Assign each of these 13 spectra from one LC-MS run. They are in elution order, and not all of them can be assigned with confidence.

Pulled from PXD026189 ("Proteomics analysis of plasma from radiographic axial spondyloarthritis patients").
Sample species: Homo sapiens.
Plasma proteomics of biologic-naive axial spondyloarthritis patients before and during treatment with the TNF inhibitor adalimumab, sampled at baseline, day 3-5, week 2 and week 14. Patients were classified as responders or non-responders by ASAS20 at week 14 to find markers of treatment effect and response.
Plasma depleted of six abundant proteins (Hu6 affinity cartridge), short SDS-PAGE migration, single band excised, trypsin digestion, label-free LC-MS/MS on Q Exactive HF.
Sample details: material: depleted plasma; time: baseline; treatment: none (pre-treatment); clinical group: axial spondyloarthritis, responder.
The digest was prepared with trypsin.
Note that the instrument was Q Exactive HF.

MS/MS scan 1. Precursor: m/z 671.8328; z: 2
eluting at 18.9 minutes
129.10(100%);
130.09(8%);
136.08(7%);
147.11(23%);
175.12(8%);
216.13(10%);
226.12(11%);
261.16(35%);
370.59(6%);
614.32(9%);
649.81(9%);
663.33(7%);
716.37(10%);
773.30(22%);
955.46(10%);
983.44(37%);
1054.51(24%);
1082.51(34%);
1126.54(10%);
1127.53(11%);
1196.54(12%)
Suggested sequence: DGQ[+0.9840]ERDAPIVNK - medium
Identified fragments:
129.10 y1-18
130.09 y1-17
147.11 y1
261.16 y2
614.32 y11^2
663.33 prec-17^2
773.30 b7
983.44 b9
1054.51 a10
1082.51 b10
1196.54 b11

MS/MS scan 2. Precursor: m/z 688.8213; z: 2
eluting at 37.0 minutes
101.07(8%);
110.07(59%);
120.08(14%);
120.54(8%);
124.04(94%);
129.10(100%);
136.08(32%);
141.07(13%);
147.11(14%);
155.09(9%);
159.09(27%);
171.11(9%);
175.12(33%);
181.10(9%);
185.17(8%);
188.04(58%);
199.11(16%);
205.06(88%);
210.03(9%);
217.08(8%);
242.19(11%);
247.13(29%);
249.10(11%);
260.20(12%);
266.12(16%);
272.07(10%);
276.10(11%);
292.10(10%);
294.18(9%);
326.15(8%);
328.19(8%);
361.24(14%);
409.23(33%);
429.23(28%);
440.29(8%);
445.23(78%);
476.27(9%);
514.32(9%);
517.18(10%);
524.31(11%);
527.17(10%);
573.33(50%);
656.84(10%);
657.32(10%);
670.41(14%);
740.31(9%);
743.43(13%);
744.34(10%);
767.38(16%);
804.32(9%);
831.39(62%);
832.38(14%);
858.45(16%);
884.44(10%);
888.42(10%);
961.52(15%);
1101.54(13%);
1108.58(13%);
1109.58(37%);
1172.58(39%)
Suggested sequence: GM[+15.9949]ADQDGLKPTID - high
Modified residues: oxidation on M2 | Calculated mass: 1375.6289 Da | From protein: Inter-alpha-trypsin inhibitor heavy chain H1 (ITIH1, P19827) | Termini: one end was not made by the enzyme | Order not fixed by the main ion series: G1-M2, D4-Q5, G7-L8, P10-T11, I12-D13
Identified fragments:
101.07 imm Q
141.07 b2-64
205.06 b2
247.13 y2
276.10 b3
440.29 int. LKPT
445.23 y4
573.33 y5
740.31 b8-64
743.43 y7
804.32 b8
858.45 y8
1101.54 y10
1172.58 y11

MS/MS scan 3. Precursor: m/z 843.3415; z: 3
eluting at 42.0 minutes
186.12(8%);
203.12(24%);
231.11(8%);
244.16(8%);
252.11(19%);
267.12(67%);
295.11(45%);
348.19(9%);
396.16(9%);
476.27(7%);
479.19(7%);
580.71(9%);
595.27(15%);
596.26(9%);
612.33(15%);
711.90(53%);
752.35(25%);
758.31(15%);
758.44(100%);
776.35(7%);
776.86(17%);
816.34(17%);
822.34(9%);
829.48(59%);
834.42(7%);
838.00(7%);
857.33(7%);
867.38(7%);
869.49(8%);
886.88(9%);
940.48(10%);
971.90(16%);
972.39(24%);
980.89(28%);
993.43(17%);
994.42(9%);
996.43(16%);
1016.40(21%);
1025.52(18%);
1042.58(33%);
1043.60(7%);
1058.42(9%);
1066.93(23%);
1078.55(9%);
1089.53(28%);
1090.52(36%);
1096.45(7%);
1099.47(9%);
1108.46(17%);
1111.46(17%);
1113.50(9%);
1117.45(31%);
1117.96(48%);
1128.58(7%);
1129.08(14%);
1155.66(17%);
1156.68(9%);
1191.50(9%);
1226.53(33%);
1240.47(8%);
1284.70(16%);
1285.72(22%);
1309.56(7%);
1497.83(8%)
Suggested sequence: M[+15.9949]FTTAPDQVDKEDEDFQESNK, carrying a calcium ion in place of two protons (+37.947 Da) at an undetermined site - fairly high
From protein: Ceruloplasmin (CP, P00450)
Identified fragments:
231.11 b2-64
267.12 a2
295.11 b2
348.19 y3
396.16 b3
479.19 b4-18
752.35 y6
867.38 y7
971.90 y16-18^2
972.39 y16-17^2
980.89 y16^2
996.43 y8
1016.40 y17^2
1058.42 y18-17^2
1066.93 y18^2
1108.46 y19-18^2
1111.46 y9
1117.45 y19^2
1117.96 y19^2+i
1240.47 y10

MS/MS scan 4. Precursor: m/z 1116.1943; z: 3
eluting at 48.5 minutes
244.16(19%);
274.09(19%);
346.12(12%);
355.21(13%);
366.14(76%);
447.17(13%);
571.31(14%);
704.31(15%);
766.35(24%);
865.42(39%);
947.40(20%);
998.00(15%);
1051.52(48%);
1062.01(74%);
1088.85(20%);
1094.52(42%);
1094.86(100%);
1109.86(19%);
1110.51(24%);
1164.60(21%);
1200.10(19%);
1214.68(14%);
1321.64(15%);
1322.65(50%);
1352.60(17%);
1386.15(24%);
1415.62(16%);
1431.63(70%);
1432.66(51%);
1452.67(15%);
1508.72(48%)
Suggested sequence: SEETKENEGFTVTAEGKGQ[+0.9840]GTLSVVTM[+15.9949]YHAK selected as M+1 - fairly high
Modified residues: deamidation on Q19 and oxidation on M27 | Calculated mass: 3344.5718 Da | From protein: Complement C3 (C3, P01024) | Order not fixed by the main ion series: S1-E3, N7-E8, G9-V12, A14-K17, G18-Q19, G20-T21, S23-V24, T26-Y28, H29-K31
Identified fragments:
346.12 b3
355.21 y3
447.17 b4
704.31 b6
766.35 y6
865.42 y7
947.40 b8
998.00 y19^2
1051.52 y9
1109.86 prec-18^3
1164.60 y10
1200.10 y23^2
1321.64 y25^2
1322.65 y12
1386.15 y26^2
1452.67 b13
1508.72 y14

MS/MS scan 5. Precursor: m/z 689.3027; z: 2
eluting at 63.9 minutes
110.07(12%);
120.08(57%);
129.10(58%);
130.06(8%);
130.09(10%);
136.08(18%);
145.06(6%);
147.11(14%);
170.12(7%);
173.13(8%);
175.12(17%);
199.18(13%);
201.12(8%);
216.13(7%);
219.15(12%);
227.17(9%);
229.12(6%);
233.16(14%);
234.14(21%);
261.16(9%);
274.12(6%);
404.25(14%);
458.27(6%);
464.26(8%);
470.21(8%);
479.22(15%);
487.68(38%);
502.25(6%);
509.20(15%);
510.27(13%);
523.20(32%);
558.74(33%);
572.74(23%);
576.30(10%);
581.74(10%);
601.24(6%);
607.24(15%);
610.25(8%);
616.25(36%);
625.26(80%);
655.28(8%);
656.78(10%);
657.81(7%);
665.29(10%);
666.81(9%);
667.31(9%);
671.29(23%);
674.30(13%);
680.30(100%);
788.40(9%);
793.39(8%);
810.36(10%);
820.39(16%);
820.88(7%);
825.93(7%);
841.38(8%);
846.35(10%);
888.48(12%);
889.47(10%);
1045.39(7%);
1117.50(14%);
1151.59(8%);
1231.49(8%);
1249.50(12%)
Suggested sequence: GSFEFPVGDAVSK + a calcium ion in place of two protons (+37.947 Da) (site open) - fairly high
Identified fragments:
120.08 imm F
129.10 y1-18
130.09 y1-17
145.06 b2
147.11 y1
216.13 y2-18
234.14 y2
274.12 b3-18
404.25 y4
470.21 y9-18^2
479.22 y9^2
665.29 b6
680.30 prec-18^2
810.36 y8
1045.39 b10
1231.49 b12

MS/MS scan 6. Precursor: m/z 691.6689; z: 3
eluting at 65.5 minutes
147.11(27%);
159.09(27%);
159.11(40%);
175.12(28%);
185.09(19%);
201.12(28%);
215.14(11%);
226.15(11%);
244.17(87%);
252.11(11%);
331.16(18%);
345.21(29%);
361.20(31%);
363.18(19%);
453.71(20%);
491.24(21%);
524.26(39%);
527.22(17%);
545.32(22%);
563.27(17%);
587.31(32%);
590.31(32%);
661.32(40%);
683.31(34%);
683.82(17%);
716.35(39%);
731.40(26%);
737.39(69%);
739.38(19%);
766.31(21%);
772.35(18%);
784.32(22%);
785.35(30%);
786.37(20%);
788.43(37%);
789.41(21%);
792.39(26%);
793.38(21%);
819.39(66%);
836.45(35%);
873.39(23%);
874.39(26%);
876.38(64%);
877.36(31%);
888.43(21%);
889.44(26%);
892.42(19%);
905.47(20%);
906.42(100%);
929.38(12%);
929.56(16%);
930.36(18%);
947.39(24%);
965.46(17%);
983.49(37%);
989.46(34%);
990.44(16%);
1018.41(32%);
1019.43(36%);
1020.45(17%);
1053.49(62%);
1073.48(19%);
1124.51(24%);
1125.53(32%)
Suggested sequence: unknown

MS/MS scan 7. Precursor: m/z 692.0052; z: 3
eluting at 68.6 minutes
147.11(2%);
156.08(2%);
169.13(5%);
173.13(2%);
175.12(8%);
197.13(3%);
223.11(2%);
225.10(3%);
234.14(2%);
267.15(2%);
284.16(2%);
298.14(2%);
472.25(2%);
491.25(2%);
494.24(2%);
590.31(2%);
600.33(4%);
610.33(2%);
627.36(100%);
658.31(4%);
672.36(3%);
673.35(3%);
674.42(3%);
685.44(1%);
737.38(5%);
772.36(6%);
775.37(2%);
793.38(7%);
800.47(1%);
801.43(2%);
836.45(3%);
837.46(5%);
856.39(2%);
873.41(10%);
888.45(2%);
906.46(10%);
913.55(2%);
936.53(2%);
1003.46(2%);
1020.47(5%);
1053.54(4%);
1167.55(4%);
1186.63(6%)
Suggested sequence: N[+0.9840]HLQLEGLFFTNGEHTSK selected as M+1 - fairly high
Modified residues: deamidation on N1 | Calculated mass: 2071.9963 Da | From protein: Apolipoprotein B-100 (APOB, P04114) | Order not fixed by the main ion series: N1-Q4, L5-G7, G13-E14, H15-T16
Identified fragments:
147.11 y1
225.10 a2
234.14 y2
472.25 y4
494.24 b4
658.31 y6
772.36 y7
775.37 b7-18
793.38 b7
873.41 y8
906.46 b8
1003.46 y9-17
1020.47 y9
1053.54 b9
1167.55 y10

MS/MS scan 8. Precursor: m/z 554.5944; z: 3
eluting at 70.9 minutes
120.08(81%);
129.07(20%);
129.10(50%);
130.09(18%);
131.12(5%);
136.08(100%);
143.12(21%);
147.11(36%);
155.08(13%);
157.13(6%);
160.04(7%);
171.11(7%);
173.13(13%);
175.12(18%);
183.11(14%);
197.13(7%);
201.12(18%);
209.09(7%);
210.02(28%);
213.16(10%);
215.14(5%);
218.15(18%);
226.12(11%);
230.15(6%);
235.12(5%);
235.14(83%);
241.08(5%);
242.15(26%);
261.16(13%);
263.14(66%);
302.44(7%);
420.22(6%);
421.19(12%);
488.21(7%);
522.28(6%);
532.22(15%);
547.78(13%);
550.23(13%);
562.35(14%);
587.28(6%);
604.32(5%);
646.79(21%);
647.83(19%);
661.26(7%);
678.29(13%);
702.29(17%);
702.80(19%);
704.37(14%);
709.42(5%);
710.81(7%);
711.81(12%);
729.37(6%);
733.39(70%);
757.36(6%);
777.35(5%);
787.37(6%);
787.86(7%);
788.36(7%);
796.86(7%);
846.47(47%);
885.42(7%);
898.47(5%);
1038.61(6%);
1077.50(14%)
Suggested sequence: no confident match

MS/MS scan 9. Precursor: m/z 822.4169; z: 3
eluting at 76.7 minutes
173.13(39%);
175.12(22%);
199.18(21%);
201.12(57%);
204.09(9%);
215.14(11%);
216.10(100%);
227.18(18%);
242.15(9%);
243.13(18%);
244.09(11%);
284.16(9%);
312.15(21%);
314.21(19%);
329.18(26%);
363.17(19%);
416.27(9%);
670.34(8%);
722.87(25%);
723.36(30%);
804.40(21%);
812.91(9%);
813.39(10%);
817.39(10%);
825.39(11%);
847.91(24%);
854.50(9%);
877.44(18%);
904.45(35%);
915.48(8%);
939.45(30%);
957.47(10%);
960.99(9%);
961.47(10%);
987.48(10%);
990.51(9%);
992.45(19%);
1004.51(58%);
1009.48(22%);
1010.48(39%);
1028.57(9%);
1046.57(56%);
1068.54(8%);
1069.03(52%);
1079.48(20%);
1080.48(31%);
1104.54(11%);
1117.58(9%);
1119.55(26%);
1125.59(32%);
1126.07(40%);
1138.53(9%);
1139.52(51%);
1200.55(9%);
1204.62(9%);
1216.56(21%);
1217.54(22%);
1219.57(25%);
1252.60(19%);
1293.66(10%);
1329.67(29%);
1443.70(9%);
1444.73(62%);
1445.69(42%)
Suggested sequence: TNLESILSYPKDFTC[+57.0215]VHQ[+0.9840]ALK - low
Identified fragments:
216.10 b2
312.15 b3-17
314.21 y3-17
329.18 b3
722.87 y12^2
723.36 y12^2+i
804.40 y13^2
847.91 y14^2
904.45 y15^2
957.47 y8
960.99 y16^2
1004.51 y17^2
1069.03 y18^2
1104.54 y9
1125.59 y19^2
1219.57 y10
1329.67 y11-18
1444.73 y12

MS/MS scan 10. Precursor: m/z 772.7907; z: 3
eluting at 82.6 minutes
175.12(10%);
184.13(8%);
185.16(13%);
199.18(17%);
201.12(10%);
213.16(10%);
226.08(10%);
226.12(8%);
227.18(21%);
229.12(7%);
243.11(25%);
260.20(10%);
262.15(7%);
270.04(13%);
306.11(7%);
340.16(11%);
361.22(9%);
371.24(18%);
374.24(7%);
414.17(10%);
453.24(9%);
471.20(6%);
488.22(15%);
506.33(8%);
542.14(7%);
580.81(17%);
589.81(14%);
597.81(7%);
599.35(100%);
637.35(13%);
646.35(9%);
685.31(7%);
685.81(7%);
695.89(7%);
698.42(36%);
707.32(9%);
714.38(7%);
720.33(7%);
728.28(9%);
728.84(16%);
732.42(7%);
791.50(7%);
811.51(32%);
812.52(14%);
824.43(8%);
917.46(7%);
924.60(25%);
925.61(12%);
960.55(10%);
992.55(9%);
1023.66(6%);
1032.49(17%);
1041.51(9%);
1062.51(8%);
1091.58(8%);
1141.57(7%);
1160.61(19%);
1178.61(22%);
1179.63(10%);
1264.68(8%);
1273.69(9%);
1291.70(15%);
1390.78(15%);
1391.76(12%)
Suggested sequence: VGQLQLSHN[+0.9840]LSLVILVPQNLK selected as M+2 - medium; else VGQLQ[+0.9840]LSHNLSLVILVPQNLK selected as M+2 - very low; else VGQ[+0.9840]LQLSHNLSLVILVPQNLK selected as M+2 - very low
From protein: Plasma protease C1 inhibitor (SERPING1, P05155)
Identified fragments (best match):
185.16 int. LV-28
199.18 int. IL-28
201.12 int. LS
213.16 int. LV
226.12 int. PQ
227.18 int. IL
229.12 int. N[+0.9840]L
243.11 int. QN
260.20 y2
340.16 int. PQN
374.24 y3
453.24 int. PQNL
580.81 b11-18^2
589.81 b11^2
599.35 y5
637.35 b12-18^2
646.35 b12^2
695.89 b13^2
698.42 y6
811.51 y7
924.60 y8
1023.66 y9
1091.58 b10
1160.61 b11-18
1178.61 b11
1273.69 b12-18
1291.70 b12
1390.78 b13

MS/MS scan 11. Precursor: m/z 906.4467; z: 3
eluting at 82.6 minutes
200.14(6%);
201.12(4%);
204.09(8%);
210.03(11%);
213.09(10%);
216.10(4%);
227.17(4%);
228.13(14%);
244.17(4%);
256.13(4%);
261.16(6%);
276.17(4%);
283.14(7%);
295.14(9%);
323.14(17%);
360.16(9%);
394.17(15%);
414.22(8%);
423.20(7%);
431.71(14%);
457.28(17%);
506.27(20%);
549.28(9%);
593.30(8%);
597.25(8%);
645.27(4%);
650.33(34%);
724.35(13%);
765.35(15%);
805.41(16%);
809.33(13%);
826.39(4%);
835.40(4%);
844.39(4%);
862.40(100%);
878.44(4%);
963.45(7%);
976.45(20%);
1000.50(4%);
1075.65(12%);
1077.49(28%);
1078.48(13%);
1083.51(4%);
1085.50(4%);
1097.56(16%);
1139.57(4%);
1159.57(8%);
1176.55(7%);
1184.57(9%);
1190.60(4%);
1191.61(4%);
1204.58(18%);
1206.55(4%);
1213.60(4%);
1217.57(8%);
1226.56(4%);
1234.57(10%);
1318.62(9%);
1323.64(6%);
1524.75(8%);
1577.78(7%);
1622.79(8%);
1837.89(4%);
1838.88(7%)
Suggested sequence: FFQVGLVSWGLYNPC[+57.0215]LGSADKNSR selected as M+2 - medium; else FFQVGLVSWGLYN[+0.9840]PC[+57.0215]LGSADKNSR selected as M+1 - very low
Identified fragments (best match):
295.14 b2
423.20 b3
826.39 y15^2
1097.56 y20^2
1204.58 y11
1318.62 y12
1837.89 y16

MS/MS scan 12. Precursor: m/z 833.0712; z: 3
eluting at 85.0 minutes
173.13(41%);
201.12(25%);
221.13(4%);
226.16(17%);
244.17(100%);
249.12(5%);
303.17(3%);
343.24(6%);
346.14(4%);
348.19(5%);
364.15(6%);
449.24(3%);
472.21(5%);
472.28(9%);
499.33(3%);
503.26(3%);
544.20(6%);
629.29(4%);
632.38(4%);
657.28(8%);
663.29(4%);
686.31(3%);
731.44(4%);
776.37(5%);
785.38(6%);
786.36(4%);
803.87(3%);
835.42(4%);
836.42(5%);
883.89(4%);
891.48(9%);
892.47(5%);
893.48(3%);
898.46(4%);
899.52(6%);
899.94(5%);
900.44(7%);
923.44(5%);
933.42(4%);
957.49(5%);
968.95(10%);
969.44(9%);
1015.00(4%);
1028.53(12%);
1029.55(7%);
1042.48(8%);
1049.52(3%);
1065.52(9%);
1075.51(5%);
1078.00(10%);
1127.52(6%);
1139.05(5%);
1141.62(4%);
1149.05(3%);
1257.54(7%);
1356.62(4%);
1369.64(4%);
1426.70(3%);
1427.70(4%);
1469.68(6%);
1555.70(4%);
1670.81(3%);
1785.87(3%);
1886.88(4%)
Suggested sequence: SLFTDLEAENDVLHC[+57.0215]VAFAVPK with a sodium ion in place of a proton (+21.982 Da) (unlocalised) - fairly high
From protein: Alpha-2-macroglobulin (A2M, P01023)
Identified fragments:
173.13 a2
201.12 b2
221.13 int. FT-28
226.16 y2-18
244.17 y2
249.12 int. FT
343.24 y3
346.14 int. FTD-18
348.19 b3
364.15 int. FTD
449.24 b4
632.38 y6
731.44 y7
803.87 b14^2
835.42 y15^2
883.89 b15^2
891.48 y8
933.42 b16^2
968.95 b17^2
1028.53 y9
1042.48 b18^2
1075.51 y19^2
1078.00 b19^2
1127.52 b20^2
1141.62 y10
1149.05 y20^2
1257.54 b11
1356.62 b12
1469.68 b13

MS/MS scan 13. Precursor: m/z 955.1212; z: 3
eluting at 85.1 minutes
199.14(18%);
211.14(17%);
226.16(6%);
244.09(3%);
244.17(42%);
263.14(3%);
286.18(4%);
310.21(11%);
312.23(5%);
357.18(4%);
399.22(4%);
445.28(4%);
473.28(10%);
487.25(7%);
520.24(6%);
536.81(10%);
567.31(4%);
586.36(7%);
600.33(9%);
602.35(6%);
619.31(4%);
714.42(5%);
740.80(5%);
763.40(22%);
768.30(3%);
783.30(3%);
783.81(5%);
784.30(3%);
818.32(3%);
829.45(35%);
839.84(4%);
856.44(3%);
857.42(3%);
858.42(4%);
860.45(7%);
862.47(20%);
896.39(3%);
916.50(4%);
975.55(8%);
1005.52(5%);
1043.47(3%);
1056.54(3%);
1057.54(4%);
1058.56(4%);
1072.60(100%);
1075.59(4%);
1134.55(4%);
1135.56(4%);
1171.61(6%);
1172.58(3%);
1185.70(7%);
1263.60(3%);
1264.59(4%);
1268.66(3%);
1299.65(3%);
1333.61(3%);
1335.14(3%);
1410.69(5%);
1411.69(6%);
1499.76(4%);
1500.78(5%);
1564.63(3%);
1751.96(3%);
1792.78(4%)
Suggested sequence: VVSMDENFHPLNELIPLVYIQDPK with an iron(III) ion in place of three protons (+52.911 Da) (unlocalised) - fairly high
From protein: Alpha-2-macroglobulin (A2M, P01023)
Identified fragments:
199.14 b2
211.14 int. PL
226.16 y2-18
244.09 int. EN
244.17 y2
263.14 int. VY
286.18 b3
310.21 int. PLV
357.18 int. LNE
473.28 int. PLVY
487.25 y4
520.24 int. YIQD
536.81 y9^2
567.31 int. PLNEL
586.36 int. PLVYI
600.33 y5
714.42 int. PLVYIQ
763.40 y6
783.30 b13^2
783.81 b13^2+i
839.84 b14^2
862.47 y7
975.55 y8
1072.60 y9
1075.59 y18^2
1185.70 y10